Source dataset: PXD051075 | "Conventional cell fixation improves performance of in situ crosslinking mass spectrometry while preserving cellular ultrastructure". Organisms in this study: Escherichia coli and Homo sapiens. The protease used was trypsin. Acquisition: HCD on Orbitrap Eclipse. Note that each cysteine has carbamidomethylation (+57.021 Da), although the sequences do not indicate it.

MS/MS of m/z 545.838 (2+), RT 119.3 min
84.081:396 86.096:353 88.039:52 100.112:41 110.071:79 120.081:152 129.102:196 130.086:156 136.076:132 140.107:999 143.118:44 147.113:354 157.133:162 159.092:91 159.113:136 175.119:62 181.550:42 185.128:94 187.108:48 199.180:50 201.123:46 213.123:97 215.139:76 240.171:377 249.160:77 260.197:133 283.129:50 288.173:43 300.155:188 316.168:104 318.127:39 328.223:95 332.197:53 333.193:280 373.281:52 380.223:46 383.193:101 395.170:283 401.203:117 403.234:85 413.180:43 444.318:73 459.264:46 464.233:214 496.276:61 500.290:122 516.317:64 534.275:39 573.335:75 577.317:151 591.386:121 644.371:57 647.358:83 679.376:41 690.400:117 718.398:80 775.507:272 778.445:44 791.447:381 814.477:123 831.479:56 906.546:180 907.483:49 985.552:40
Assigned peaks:
84.081 K-NH3 immonium
86.096 L/I immonium
120.081 F immonium
129.102 y1-H2O
130.086 y1-NH3
147.113 y1
157.133 a1
260.197 y2
288.173 a2
316.168 b2
332.197 FAL internal
373.281 y3
403.234 K(+56.03)FA internal
444.318 y4
500.290 b3
516.317 K(+56.03)FAL internal
534.275 MK(+56.03)FA internal
591.386 y5
647.358 b4
690.400 a5
718.398 b5
775.507 y6
831.479 b6
906.546 y7
Sequence: K(+56.03)MK(+56.03)FALLK, 55%; or (+56.03)-KMK(+56.03)FALLK, 30%
Organism: Homo sapiens; Measured neutral mass: 1089.661 Da